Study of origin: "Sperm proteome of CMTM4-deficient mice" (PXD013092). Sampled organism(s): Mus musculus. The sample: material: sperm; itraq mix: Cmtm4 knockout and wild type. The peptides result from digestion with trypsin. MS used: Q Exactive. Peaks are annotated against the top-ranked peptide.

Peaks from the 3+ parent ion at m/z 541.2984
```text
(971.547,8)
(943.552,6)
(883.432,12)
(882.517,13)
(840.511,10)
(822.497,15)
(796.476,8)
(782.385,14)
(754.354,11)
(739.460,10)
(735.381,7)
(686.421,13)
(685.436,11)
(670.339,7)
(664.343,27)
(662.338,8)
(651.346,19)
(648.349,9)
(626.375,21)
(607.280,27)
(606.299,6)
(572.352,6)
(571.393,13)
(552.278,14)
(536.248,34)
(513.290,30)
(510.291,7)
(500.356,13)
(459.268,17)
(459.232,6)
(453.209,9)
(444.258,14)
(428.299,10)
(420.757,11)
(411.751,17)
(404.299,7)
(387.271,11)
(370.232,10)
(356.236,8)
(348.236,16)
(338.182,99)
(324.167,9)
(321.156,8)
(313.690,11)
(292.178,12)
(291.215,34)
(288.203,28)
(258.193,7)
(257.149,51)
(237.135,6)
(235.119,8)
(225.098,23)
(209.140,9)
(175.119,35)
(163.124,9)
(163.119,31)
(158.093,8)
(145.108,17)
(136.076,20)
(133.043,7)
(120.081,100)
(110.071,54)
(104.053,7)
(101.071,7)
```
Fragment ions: 104.05 imm M, 136.08 imm Y, 145.11 whole tag, 158.09 y1-NH3, 175.12 y1, 257.15 b3^2+, 313.69 b4^2+, 321.16 y2-NH3, 338.18 y2, 370.23 b5^2+, 411.75 b6-H2O^2+, 420.76 b6^2+, 453.21 y3, 513.29 b3, 552.28 y4, 626.38 b4, 651.35 y5, 739.46 b5, 782.39 y6, 822.50 b6-H2O, 840.51 b6, 883.43 y7, 943.55 a7, 971.55 b7
Peptide: (+144.10)-RPDLLTMVVDYR (firm)
Mods: an iTRAQ 4-plex tag on the N-terminus | Error: -2.8 ppm | Backbone bonds with an ion: 9 of 11 | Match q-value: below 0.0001 | Residues the ladder does not order: R1-D3